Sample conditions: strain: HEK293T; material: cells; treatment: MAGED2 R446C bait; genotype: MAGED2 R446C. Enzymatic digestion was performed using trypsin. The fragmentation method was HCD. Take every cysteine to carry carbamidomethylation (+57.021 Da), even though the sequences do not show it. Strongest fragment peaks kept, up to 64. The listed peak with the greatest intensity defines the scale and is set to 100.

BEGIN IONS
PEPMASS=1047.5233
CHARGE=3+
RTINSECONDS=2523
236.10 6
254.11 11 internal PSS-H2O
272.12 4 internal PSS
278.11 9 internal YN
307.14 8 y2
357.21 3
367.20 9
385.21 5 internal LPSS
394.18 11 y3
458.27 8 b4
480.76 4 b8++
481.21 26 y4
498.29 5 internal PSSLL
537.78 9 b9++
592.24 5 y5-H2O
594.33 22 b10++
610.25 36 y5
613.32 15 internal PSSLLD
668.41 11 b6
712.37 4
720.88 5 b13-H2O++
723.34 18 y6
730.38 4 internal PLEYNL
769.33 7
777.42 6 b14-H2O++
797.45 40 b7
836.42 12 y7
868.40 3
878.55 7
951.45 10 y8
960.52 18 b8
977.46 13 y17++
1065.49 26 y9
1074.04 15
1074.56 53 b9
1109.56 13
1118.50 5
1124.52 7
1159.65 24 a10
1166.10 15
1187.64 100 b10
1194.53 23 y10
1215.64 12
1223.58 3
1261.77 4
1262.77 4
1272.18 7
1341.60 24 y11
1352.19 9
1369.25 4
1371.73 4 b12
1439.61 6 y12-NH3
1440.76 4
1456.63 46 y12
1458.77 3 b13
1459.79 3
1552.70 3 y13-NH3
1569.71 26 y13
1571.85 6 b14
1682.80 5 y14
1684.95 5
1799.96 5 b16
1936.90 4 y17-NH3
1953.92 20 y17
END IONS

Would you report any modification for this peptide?
None to report.

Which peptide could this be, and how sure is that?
{"RLTSPLEYNLPSSLLDFENDLIESSCK": "99%"}

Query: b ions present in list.
b4, b6, b7, b8, b9, b10, b12, b13, b14 and b16.

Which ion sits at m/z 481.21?
The peak at m/z 481.21 comes from y4, that is, the last 4 residues (SSCK), charge 1+.

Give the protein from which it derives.
Cytosolic carboxypeptidase 1 (AGTPBP1, Q9UPW5), residues 1139 to 1165.

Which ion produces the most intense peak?
The signal at m/z 1187.64 is annotated b10: the first 10 residues (RLTSPLEYNL), charge 1+.